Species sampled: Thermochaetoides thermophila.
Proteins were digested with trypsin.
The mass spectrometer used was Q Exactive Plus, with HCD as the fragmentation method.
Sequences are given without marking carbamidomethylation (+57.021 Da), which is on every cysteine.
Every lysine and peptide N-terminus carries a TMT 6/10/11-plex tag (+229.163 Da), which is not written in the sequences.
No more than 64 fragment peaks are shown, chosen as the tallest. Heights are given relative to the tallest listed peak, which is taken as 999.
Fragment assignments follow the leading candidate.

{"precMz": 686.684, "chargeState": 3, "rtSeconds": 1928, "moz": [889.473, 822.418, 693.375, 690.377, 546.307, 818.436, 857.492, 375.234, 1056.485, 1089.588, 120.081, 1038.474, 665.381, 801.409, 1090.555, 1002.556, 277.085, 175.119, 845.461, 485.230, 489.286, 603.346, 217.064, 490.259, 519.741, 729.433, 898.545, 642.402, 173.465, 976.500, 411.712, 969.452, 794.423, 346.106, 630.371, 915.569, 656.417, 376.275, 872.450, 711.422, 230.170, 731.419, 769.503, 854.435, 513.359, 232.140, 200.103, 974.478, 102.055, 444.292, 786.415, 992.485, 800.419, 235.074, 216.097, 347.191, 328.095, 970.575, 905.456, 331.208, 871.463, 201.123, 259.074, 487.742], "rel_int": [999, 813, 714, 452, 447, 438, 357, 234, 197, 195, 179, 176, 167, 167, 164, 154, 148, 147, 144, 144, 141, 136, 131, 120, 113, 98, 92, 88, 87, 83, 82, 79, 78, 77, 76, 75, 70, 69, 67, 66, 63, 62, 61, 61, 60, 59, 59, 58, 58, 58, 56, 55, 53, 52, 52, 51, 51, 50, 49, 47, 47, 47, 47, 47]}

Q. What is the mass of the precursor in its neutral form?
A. The m/z less the proton mass (1.00728), all multiplied by 3, is 2057.030 Da.

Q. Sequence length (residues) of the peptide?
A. It contains 17 residues.

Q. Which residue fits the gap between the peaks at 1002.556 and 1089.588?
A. The gap amounts to 87.032; the matching residue is serine (S) at residue mass 87.032.

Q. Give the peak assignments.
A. y1 +R (175.119) | y3 +SI (375.234) | y4 +D (490.259) | y5 +L (603.346) | y6 +S (690.377) | y7 +Q (818.436) | y8 +A (889.473) | y9 +L (1002.556) | y10 +S (1089.588) | b3 +STA (489.286) | b4 +G (546.307) | b5 +F (693.375) | b6 +E (822.418) | b7 +M(+15.99) (969.452) | b8 +S (1056.485) | y7-H2O (800.419) | y7-NH3 (801.409) | y8-H2O (871.463) | y8-NH3 (872.450) | b7-CH4SO (905.456) | b8-CH4SO (992.485) | b8-H2O (1038.474) | a5 (665.381) | a6 (794.423) | internal AQ (200.103) | internal SL (201.123) | internal QS (216.097) | internal M(+15.99)S-H2O (217.064) | internal M(+15.99)S (235.074) | internal EM(+15.99)-H2O (259.074) | internal EM(+15.99) (277.085) | immonium E (102.055) | immonium F (120.081) | cleaved tag (230.170)

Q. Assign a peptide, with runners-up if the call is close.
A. {"STAGFEM(+15.99)SLAQSLDSIR": "99%"}
Further peaks fit a co-eluting peptide: VLAESAGINMNTWIVGR (3+), giving y2 (232.140) | y3 (331.208) | y4 (444.292) | b3 (513.359) | y5 (630.371) | b4 (642.402) | b5 (729.433) | y6 (731.419) | y7 (845.461) | b7 (857.492) | b8 (970.575) | y8 (976.500)